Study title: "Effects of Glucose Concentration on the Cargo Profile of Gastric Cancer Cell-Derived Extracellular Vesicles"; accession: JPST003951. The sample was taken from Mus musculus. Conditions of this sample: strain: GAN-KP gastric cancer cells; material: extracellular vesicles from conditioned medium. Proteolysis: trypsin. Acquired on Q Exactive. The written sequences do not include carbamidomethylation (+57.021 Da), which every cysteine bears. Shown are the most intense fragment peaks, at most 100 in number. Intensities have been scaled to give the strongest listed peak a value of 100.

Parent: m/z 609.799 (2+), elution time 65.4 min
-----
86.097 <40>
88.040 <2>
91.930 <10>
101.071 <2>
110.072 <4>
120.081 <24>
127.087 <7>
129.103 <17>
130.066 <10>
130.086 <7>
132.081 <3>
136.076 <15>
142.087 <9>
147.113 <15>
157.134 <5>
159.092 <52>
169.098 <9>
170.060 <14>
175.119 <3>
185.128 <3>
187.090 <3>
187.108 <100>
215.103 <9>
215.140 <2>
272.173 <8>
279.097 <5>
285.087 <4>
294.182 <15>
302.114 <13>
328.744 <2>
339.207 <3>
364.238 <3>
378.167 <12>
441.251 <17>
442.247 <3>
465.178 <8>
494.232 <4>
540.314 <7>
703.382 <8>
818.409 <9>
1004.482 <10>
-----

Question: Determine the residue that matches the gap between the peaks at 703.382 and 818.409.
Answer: The gap amounts to 115.027; the matching residue is aspartate (D) at residue mass 115.027.

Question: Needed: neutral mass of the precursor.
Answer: The expression (m/z − 1.00728) × 2 evaluates to 1217.583 Da.

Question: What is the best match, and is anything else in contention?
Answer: DVWDYVFFK
Conf.: 0.99
Competing matches: n/a

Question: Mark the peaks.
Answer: a1 at 88.040, immonium F at 120.081, y1-H2O at 129.103, y1-NH3 at 130.086, immonium Y at 136.076, y1 at 147.113, immonium W at 159.092, a2 at 187.108, b2 at 215.103, int(DY) at 279.097, y2 at 294.182, int(WD) at 302.114, int(DYV) at 378.167, y3 at 441.251, int(WDY) at 465.178, y7-NH3++ at 494.232, y4 at 540.314, y5 at 703.382, y6 at 818.409, y7 at 1004.482